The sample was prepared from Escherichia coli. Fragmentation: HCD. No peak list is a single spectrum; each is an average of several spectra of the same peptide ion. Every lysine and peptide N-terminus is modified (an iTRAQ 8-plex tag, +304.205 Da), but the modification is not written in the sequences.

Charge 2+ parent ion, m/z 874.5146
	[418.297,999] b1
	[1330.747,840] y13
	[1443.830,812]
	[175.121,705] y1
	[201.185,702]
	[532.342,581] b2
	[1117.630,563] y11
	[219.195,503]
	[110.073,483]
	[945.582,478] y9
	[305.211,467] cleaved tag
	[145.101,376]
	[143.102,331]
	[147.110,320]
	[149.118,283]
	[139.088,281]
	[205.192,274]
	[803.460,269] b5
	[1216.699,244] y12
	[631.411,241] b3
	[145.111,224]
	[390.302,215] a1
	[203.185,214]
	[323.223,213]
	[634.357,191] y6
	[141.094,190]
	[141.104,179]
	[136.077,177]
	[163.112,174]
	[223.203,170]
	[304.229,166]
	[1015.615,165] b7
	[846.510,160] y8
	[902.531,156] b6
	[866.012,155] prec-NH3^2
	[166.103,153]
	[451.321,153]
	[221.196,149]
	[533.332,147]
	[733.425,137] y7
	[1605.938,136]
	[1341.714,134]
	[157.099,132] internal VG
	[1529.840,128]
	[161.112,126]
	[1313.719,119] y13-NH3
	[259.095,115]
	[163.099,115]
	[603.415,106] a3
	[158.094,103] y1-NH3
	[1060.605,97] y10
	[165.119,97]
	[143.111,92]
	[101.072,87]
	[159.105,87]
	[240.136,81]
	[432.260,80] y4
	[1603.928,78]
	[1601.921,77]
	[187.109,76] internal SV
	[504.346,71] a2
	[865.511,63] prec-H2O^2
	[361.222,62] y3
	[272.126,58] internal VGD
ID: INVGDVLVTTASVR - 0.99
Modified residues: only the fixed ones
Calculated mass: 1747.0147 Da
Explained intensity: 48%
Backbone bonds with an ion: 11 of 13
From protein: Uridine phosphorylase (udp, P12758)